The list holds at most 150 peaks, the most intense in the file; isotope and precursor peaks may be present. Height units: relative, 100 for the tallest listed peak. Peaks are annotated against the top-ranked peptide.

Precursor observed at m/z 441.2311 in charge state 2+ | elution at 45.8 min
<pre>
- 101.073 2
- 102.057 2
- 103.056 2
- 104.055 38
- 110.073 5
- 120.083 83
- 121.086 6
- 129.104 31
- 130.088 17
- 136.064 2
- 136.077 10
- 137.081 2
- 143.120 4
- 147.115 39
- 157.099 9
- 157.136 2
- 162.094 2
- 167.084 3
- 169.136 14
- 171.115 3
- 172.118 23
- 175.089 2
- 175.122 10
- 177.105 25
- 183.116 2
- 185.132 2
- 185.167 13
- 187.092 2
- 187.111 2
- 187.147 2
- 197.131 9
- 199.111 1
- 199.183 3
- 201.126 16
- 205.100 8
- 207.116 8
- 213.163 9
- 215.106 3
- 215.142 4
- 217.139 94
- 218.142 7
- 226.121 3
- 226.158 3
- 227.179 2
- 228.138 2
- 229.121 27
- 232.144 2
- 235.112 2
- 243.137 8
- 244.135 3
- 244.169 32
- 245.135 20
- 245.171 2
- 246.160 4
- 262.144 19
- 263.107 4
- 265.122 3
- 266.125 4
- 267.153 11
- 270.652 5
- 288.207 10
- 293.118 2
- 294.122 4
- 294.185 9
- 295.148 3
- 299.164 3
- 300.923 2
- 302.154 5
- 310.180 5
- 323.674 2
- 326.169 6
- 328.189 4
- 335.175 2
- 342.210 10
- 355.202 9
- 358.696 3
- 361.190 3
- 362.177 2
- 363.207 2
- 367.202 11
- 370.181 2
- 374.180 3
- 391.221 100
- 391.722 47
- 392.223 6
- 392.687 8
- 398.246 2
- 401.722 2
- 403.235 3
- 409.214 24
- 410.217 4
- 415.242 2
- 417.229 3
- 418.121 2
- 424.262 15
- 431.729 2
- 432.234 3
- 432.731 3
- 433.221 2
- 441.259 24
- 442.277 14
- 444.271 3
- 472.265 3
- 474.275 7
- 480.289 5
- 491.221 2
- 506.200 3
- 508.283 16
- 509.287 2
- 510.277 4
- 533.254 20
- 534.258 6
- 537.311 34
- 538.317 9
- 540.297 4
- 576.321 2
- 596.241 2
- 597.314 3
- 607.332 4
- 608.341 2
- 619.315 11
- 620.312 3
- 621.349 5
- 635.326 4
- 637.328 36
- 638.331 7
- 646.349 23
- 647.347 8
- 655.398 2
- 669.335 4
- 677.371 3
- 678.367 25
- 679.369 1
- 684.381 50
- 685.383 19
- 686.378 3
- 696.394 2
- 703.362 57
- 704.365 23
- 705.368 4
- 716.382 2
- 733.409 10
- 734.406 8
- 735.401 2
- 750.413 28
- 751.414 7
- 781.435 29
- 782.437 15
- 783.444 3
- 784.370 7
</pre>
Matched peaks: y(1) (147.115), y(2) (262.144), y(3) (409.214), y(4) (508.283), y(5) (637.328), y(6) (750.413), b(2) (245.135), b(3) (374.180), y(1)-H2O (129.104), y(1)-NH3 (130.088), y(2)-H2O (244.135), y(5)-H2O (619.315), a(2) (217.139), int(LEV) (342.210), int(VFD) (362.177), int(EVFD) (491.221), Imm-E (102.057), Imm-M (104.055), Imm-F (120.083), Imm-F 13C (121.086), a(2) 13C (218.142), y(3) 13C (410.217), y(4) 13C (509.287), y(5) 13C (638.331), y(6) 13C (751.414)
Peptide: MLEVFDK - secure
Theoretical neutral mass: 880.4364 Da
Mass error: +12.7 ppm
Bonds covered: 6 of 6
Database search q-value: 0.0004

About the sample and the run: Conditions of this sample: material: bacterial cells; medium: meat simulation medium; time: exponential growth phase. Cleavage enzyme: trypsin. Measured on Q Exactive HF-X (HCD).